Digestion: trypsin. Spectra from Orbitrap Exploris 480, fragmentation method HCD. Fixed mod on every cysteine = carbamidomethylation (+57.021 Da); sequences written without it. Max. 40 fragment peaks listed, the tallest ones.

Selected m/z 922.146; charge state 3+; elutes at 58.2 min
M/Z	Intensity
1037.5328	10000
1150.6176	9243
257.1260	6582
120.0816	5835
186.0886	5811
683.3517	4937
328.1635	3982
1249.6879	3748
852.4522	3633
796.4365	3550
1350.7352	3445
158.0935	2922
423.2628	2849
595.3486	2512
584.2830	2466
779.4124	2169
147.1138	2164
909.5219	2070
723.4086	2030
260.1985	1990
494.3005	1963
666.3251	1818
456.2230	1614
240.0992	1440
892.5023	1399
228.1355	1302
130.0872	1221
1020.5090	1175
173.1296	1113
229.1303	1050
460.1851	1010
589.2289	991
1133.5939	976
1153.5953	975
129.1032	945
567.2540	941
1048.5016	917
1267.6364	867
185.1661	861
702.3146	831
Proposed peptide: NAAAQQVLLEN[+0.9840]NFTVINAEQTAYLK
Estimated confidence: 70%
Lower-ranked matches: NAAAQQVLLENN[+0.9840]FTVINAEQTAYLK - 20%; NAAAQQVLLENNFTVINAEQTAYLK isolated at M+1 - 5%
Precursor neutral mass: 2763.416 Da
Peaks accounted for (best match):
120.0816 → Imm-F
129.1032 → y1-H2O
130.0872 → y1-NH3
147.1138 → y1
158.0935 → a2
186.0886 → b2
228.1355 → int. QV
229.1303 → a3
240.0992 → b3-NH3
257.1260 → b3
260.1985 → y2
328.1635 → b4
423.2628 → y3
456.2230 → b5
494.3005 → y4
567.2540 → b6-NH3
584.2830 → b6
595.3486 → y5
666.3251 → b7-NH3
683.3517 → b7
723.4086 → y6
779.4124 → b8-NH3
796.4365 → b8
852.4522 → y7
892.5023 → b9-NH3
909.5219 → b9
1020.5090 → y9-NH3
1037.5328 → y9
1133.5939 → y10-NH3
1150.6176 → y10
1153.5953 → b11
1249.6879 → y11
1267.6364 → b12
1350.7352 → y12